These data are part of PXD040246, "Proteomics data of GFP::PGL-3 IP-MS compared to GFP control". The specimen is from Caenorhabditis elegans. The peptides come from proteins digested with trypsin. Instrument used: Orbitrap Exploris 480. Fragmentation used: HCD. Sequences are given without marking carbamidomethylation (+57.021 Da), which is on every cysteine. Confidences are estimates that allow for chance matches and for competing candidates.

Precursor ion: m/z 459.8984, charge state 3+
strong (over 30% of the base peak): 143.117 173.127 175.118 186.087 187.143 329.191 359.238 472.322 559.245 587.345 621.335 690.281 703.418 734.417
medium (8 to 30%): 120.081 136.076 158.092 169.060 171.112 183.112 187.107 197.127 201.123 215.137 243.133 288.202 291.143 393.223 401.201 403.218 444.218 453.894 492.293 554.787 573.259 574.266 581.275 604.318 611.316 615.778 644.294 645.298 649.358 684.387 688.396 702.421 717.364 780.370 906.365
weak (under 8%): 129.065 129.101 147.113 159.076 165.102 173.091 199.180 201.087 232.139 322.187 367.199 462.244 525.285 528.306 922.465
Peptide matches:
  DRTADMTDIALR, probability 99%
Error: +1.1 ppm
Matched intensity: 37%
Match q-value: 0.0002
Taxon: Caenorhabditis elegans
Stretches of unproven order: D1-A4
Fragment assignments:
- b5, 559.25
- internal-RTA, 329.19
- y3, 359.24
- y1, 175.12
- y5, 587.35
- y4, 472.32
- b6, 690.28
- b8, 906.37
- y6, 688.40
- y2, 288.20
- y1-NH3, 158.09
- b4, 444.22
- internal-TDIA, 401.20
- p-H2O^3, 453.89